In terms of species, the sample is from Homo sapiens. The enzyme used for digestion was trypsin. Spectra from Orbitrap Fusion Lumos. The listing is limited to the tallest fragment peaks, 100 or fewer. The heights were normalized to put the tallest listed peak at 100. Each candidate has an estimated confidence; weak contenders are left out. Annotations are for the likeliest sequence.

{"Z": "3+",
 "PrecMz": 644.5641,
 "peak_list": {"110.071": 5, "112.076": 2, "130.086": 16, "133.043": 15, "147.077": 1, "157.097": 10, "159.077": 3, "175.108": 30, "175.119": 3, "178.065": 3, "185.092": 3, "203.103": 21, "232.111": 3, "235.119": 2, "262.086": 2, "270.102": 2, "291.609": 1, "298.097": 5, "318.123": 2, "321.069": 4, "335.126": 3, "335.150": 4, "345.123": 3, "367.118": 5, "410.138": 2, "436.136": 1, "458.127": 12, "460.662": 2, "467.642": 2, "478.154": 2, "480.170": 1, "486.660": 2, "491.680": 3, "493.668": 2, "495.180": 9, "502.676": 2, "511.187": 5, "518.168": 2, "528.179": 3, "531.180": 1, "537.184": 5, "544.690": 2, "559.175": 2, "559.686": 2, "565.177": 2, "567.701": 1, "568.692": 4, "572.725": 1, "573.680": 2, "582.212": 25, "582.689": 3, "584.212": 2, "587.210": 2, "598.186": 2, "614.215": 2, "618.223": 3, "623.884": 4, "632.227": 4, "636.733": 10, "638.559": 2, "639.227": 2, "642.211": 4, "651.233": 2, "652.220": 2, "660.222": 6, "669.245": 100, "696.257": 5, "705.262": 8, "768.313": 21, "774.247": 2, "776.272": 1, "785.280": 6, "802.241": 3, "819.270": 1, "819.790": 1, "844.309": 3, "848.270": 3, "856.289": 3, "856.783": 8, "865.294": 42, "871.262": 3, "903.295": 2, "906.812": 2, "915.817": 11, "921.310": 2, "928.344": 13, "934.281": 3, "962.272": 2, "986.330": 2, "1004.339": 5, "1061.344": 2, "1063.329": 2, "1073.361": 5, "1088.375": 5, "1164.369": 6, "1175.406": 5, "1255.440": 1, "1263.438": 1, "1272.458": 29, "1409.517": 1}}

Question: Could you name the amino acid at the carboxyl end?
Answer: Arginine, symbol R.

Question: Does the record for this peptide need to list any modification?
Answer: Yes, namely carbamidomethylation on C3, carbamidomethylation on C4, carbamidomethylation on C8, carbamidomethylation on C9, carbamidomethylation on C13 and carbamidomethylation on C14.

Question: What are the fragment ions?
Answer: {"175.119": "y1 +R", "335.150": "y2 +C(cam)", "495.180": "y3 +C(cam)", "582.212": "y4 +S", "291.609": "y4^2", "669.245": "y5 +S", "335.126": "y5^2", "768.313": "y6 +V", "928.344": "y7 +C(cam)", "1088.375": "y8 +C(cam)", "544.690": "y8^2", "1175.406": "y9 +S", "1272.458": "y10 +P", "636.733": "y10^2", "1409.517": "y11 +H", "705.262": "y11^2", "785.280": "y12^2 +C(cam)", "865.294": "y13^2 +C(cam)", "915.817": "y14^2 +T", "203.103": "b2 +TT", "660.222": "b5 +C(cam)C(cam)H", "844.309": "b7 +PS", "1004.339": "b8 +C(cam)", "502.676": "b8^2", "1164.369": "b9 +C(cam)", "582.689": "b9^2", "1263.438": "b10 +V", "632.227": "b10^2", "318.123": "y2-NH3", "478.154": "y3-NH3", "651.233": "y5-H2O", "652.220": "y5-NH3", "1255.440": "y10-NH3", "696.257": "y11-H2O^2", "776.272": "y12-H2O^2", "856.289": "y13-H2O^2", "856.783": "y13-NH3^2", "906.812": "y14-H2O^2", "185.092": "b2-H2O", "345.123": "b3-H2O", "642.211": "b5-H2O", "986.330": "b8-H2O", "493.668": "b8-H2O^2", "573.680": "b9-H2O^2", "175.108": "a2", "638.559": "prec-H2O^3", "235.119": "HP internal", "262.086": "TC(cam) internal", "270.102": "C(cam)H-CO internal", "298.097": "C(cam)H internal", "321.069": "C(cam)C(cam) internal", "458.127": "C(cam)C(cam)H internal", "559.175": "TC(cam)C(cam)H internal", "110.071": "H immonium", "133.043": "C(cam) immonium"}

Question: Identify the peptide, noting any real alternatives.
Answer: TTC(cam)C(cam)HPSC(cam)C(cam)VSSC(cam)C(cam)R (confident)

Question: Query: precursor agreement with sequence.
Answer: Computed m/z 644.5630, giving +1.7 ppm error.

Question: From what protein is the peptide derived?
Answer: Keratin-associated protein 4-4 (KRTAP4-4, Q9BYR3), residues 58 to 72 (not unique: other genes encoding it, 1).

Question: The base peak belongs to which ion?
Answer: The signal at m/z 669.245 corresponds to y5, namely the last 5 residues (SSCCR), charge 1+.